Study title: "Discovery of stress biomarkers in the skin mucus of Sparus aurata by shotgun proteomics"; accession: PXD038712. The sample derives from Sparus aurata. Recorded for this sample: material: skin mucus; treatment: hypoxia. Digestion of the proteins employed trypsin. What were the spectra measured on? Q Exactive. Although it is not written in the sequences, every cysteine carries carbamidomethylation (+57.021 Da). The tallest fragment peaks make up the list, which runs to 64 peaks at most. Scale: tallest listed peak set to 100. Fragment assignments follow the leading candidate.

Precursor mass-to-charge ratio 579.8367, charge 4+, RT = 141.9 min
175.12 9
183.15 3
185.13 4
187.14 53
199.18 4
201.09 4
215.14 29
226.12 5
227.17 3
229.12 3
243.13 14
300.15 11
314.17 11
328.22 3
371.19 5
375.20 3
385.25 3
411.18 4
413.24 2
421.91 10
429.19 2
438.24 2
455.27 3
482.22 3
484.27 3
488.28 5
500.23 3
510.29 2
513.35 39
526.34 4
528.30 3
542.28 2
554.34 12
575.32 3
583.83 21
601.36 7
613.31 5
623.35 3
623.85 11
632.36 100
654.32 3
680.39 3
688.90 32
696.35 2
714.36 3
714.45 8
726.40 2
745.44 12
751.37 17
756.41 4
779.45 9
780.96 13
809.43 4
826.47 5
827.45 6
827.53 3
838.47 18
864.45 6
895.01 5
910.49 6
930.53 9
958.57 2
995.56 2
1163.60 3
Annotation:
175.12,y1 +R
385.25,y3 +PL
513.35,y4 +K
826.47,y7 +PTD
583.83,y10++ +PSR
632.36,y11++ +P
421.91,y11+++
688.90,y12++ +L
745.44,y13++ +I
780.96,y14++ +A
838.47,y15++ +D
895.01,y16++ +L
930.53,y17++ +A
215.14,b2 +TL
328.22,b3 +L
528.30,b5 +EA
756.41,b7 +LD
827.45,b8 +A
575.32,y10-NH3++
623.35,y11-H2O++
623.85,y11-NH3++
680.39,y12-NH3++
510.29,b5-H2O
809.43,b8-H2O
187.14,a2
185.13,internal AL
199.18,internal LL-CO
201.09,internal EA
227.17,internal LL
229.12,internal LD
243.13,internal LE
300.15,internal ALD
314.17,internal LEA
371.19,internal ALDA
413.24,internal LDAI
429.19,internal EALD
438.24,internal PPSR
654.32,internal PSRPTD
ID: TLLEALDAILPPSRPTDKPLR
Confidence: 0.99
PTMs: none
Formula: C104H178N28O31
Precursor mass error: -1.5 ppm
Share of listed intensity explained: 79%
Bonds covered: 14 of 20
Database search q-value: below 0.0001
Protein match: Elongation factor 1-alpha (LOC115578801, A0A671YTV1)
Taxon: Sparus aurata
Neutral mass: 2315.318 Da
Order not shown by the fragments: T1-L2, P12-R14, P15-D17, P19-L20